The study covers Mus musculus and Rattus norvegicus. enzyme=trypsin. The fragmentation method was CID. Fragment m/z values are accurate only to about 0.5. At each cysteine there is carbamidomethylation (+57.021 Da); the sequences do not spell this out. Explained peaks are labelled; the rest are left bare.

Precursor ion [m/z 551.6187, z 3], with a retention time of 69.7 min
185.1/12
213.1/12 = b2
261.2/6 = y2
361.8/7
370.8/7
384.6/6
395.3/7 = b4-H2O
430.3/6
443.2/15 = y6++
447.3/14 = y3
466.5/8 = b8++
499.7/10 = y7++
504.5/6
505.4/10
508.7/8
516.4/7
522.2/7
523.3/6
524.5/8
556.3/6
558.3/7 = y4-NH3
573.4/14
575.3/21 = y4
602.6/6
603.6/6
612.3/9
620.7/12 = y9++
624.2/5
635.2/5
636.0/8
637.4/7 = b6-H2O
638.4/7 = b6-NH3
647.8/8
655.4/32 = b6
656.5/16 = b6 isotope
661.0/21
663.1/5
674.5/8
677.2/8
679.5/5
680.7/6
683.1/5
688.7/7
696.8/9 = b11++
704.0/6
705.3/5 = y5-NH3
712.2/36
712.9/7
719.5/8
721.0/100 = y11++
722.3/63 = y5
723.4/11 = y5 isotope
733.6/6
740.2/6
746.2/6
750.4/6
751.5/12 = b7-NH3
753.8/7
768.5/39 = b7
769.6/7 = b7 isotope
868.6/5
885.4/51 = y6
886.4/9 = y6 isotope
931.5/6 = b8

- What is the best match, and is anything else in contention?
  LVSLQNLYM[Oxidation]QWNK - confident, 99%

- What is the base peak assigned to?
  For m/z 721.0, the assignment is y11++: the last 11 residues (SLQNLYMQWNK), charge 2+.

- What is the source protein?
  Leucine-rich repeat transmembrane neuronal protein 3 (Lrrtm3, Q8BZ81, Mus musculus), residues 228 to 240 (other genes whose proteins hold it: 1).

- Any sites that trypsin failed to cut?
  No missed cleavages.

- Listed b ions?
  b2, b6, b7, b8 and b11.